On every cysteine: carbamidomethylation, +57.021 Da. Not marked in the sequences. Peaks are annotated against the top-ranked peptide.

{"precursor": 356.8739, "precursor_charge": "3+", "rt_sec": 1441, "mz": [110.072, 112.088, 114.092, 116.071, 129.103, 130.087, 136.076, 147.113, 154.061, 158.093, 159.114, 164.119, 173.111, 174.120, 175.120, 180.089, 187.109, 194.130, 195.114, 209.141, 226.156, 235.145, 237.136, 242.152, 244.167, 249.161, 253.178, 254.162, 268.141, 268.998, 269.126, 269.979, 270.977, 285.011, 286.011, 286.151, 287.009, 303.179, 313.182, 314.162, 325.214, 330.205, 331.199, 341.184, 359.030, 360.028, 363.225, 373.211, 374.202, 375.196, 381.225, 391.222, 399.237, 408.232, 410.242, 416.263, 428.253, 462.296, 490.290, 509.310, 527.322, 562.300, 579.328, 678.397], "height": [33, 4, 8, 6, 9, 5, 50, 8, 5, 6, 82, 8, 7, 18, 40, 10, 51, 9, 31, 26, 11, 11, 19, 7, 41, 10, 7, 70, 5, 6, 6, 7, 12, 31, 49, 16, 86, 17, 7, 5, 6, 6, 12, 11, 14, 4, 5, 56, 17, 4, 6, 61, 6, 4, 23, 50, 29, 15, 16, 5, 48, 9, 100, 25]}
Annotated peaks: 175.120: y1 +R, 303.179: y2 +Q, 416.263: y3 +L, 579.328: y4 +Y, 678.397: y5 +V, 408.232: y6²⁺ +H, 254.162: b2 +RP, 391.222: b3 +H, 490.290: b4 +V, 158.093: y1-NH3, 286.151: y2-NH3, 399.237: y3-NH3, 562.300: y4-NH3, 237.136: b2-NH3, 373.211: b3-H2O, 187.109: b3-H2O²⁺, 363.225: a3, 462.296: a4, 242.152: LQ internal, 110.072: imm(H), 112.088: imm(R-NH3), 136.076: imm(Y)
Proposed peptides:
1. RPHVYLQR (99%)
Modifications: none
Molecular formula: C48H77N17O11
Monoisotopic mass: 1067.5988 Da
Intensity explained: 48%
Source protein: Uncharacterized protein KIAA2013 (KIAA2013, Q8IYS2)
Residues: 198-205
Observed mass: 1067.600 Da

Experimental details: The material is from Homo sapiens. For these spectra the fragmentation method was HCD.